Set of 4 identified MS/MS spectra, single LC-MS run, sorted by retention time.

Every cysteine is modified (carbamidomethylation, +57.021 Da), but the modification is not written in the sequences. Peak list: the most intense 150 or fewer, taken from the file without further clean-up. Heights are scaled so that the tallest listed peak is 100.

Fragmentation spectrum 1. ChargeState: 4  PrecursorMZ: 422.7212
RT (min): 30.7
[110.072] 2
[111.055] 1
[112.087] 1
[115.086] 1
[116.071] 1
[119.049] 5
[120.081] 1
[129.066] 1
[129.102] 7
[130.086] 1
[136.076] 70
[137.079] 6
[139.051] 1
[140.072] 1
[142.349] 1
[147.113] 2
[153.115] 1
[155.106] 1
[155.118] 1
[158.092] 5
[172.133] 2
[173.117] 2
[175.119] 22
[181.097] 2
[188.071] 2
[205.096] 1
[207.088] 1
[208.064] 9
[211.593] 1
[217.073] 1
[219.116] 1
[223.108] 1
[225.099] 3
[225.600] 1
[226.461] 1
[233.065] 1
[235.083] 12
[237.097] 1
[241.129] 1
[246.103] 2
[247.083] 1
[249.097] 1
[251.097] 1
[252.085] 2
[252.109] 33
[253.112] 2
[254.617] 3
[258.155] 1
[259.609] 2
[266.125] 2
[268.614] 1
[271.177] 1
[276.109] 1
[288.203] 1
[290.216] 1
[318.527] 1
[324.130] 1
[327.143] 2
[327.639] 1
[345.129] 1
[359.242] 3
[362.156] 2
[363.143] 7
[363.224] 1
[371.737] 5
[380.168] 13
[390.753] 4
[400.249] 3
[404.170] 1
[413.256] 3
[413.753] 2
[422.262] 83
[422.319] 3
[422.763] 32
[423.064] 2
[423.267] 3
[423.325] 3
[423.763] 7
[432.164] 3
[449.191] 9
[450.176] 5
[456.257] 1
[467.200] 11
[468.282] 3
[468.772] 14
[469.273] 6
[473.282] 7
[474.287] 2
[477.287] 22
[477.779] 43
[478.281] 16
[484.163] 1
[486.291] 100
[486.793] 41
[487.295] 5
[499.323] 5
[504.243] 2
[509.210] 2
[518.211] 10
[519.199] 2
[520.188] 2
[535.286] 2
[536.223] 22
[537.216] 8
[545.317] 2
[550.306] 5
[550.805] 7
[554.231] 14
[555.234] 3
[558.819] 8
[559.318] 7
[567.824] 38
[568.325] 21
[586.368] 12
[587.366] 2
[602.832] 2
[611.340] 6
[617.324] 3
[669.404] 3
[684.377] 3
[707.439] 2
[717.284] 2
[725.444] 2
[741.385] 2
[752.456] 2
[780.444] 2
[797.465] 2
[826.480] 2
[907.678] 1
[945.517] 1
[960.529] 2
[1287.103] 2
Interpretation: NHQSSYQTRLNALR
Match probability: 99%
Chemical formula: C70H114N26O23
Calculated mass: 1686.8550 Da
Protein: Serum paraoxonase/arylesterase 1 (PON1, P27169)
Protein positions: 19-32
Species: Homo sapiens
Measured neutral mass: 1686.856 Da
Peak labels: y1 175.12, y2 288.20, y3 359.24, y4 473.28, y5 586.37, y6++ 371.74, y8++ 486.29, y9++ 567.82, y10++ 611.34, b2 252.11, b3 380.17, b4 467.20, b5 554.23, y1-NH3 158.09, y2-NH3 271.18, y4-NH3 456.26, y6-NH3 725.44, y6-NH3++ 363.22, y7-H2O++ 413.26, y7-NH3++ 413.75, y8-H2O++ 477.29, y8-NH3++ 477.78, y9-H2O++ 558.82, y10-NH3++ 602.83, b2-NH3 235.08, b3-H2O 362.16, b3-NH3 363.14, b4-H2O 449.19, b4-NH3 450.18, b4-H2O++ 225.10, b5-H2O 536.22, b5-H2O++ 268.61, internal-TR 258.16, internal-HQ 266.13, imm. H 110.07, imm. R-NH3 112.09, imm. Y 136.08, imm. Y M+1 137.08, b4-H2O++ M+1 225.60, b2 M+1 253.11, y4 M+1 474.29, y8-NH3++ M+1 478.28, y8++ M+1 486.79, y8++ M+2 487.30, b5 M+1 555.23, y9-H2O++ M+1 559.32, y9++ M+1 568.33, y5 M+1 587.37

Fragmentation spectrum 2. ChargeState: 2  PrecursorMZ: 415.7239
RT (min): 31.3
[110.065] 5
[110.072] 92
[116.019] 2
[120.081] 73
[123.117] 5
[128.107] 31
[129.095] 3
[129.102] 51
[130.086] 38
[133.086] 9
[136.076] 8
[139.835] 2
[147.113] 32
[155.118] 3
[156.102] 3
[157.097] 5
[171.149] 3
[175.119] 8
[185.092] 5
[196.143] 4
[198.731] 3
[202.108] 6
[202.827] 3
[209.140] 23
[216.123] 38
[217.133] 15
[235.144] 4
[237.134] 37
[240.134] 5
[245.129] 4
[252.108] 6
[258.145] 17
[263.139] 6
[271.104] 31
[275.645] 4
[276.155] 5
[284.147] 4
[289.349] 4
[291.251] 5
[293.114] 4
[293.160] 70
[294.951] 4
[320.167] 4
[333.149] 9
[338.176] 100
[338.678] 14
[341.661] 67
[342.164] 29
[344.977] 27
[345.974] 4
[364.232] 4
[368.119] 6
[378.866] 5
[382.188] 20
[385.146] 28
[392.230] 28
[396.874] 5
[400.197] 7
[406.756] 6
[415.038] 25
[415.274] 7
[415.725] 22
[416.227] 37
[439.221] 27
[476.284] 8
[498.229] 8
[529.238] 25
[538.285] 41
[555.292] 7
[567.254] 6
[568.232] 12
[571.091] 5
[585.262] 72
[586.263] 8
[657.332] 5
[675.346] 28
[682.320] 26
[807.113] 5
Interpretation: [+42.0106]-IHVYEK
Match probability: 98%
Chemical formula: C39H59N9O11
Calculated mass: 829.4334 Da
Protein: Serum paraoxonase/arylesterase 1 (PON1, P27169)
Protein positions: 245-250
Species: Homo sapiens
Measured neutral mass: 829.433 Da
Peak labels: y1 147.11, y2 276.16, y3 439.22, y4 538.29, y5 675.35, y5++ 338.18, b1 156.10, b2 293.16, b3 392.23, b4 555.29, y1-H2O 129.10, y1-NH3 130.09, y2-H2O 258.15, y5-H2O 657.33, a1 128.11, a3 364.23, prec++ 415.73, internal-HV-CO 209.14, internal-VY-CO 235.14, internal-HV 237.13, internal-VY 263.14, internal-YE 293.11, internal-HVY 400.20, internal-HVYE 529.24, imm. H 110.07, imm. Y 136.08, y5++ M+1 338.68

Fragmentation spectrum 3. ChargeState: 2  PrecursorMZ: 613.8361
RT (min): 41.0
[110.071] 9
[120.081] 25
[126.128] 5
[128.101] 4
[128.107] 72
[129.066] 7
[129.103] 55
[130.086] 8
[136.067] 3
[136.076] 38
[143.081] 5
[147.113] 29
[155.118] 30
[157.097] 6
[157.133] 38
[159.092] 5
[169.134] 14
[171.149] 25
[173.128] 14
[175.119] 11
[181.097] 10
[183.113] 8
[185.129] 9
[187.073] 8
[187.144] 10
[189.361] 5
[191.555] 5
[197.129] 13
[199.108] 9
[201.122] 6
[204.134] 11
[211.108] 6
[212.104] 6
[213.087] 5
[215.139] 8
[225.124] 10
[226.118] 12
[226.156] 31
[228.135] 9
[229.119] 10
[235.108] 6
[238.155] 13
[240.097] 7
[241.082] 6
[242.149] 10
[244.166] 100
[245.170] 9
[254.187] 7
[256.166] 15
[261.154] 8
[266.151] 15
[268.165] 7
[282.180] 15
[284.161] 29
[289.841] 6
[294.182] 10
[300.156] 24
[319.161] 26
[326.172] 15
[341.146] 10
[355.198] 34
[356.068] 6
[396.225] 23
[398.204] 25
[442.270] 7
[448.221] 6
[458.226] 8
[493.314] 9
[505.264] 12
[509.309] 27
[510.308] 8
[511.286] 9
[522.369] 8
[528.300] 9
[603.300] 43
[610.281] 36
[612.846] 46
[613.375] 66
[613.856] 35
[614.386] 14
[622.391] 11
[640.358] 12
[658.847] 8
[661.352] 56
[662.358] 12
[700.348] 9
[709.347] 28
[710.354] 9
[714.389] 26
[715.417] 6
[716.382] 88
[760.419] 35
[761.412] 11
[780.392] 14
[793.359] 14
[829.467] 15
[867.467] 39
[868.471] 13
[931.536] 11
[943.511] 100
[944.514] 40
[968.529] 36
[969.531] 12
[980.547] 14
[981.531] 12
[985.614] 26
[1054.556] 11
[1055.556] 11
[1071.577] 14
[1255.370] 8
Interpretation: [+42.0106]-IQNILTEEPK
Match probability: 99%
Chemical formula: C54H91N13O19
Calculated mass: 1225.6554 Da
Protein: Serum paraoxonase/arylesterase 1 (PON1, P27169)
Protein positions: 307-316
Species: Homo sapiens
Measured neutral mass: 1225.658 Da
Peak labels: y1 147.11, y2 244.17, y5 603.30, y6 716.38, y7 829.47, y8 943.51, y9 1071.58, b2 284.16, b3 398.20, b4 511.29, y1-H2O 129.10, y1-NH3 130.09, y2-H2O 226.16, y3-H2O 355.20, b2-H2O 266.15, a1 128.11, a2 256.17, y2 M+1 245.17, y8 M+1 944.51

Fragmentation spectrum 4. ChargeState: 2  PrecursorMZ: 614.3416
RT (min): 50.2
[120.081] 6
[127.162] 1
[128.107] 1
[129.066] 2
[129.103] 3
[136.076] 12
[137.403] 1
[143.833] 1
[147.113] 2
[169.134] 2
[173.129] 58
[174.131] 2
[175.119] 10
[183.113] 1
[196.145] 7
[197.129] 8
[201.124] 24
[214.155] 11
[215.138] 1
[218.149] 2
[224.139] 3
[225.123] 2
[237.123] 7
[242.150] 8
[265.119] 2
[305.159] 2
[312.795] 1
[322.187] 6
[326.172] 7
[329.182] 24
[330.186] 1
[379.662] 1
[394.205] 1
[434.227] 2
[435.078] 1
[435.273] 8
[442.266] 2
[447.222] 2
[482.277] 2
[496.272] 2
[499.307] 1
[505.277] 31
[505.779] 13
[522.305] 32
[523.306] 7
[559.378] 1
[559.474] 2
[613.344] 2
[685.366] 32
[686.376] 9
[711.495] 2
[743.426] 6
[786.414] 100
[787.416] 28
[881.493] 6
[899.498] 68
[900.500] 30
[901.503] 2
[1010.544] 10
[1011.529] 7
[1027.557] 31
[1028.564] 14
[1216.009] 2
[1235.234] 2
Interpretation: SLQITYSLFR
Match probability: 99%
Chemical formula: C57H90N14O16
Calculated mass: 1226.6659 Da
Protein: Allergin-1 (MILR1, Q7Z6M3)
Protein positions: 62-71
Species: Homo sapiens
Measured neutral mass: 1226.669 Da
Peak labels: y1 175.12, y2 322.19, y3 435.27, y4 522.31, y5 685.37, y6 786.41, y7 899.50, y8 1027.56, b2 201.12, b3 329.18, b4 442.27, y2-NH3 305.16, y4-NH3 505.28, y7-H2O 881.49, b2-H2O 183.11, a2 173.13, internal-IT-H2O 197.13, internal-LQ-CO 214.16, internal-IT 215.14, internal-TY-CO 237.12, internal-LQ 242.15, internal-TY 265.12, imm. F 120.08, imm. Y 136.08, a2 M+1 174.13, b3 M+1 330.19, y4 M+1 523.31, y6 M+1 787.42, y7 M+1 900.50, y7 M+2 901.50, y8 M+1 1028.56

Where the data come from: Taxon: Homo sapiens. The digestion used trypsin. The peptide ions were fragmented by HCD.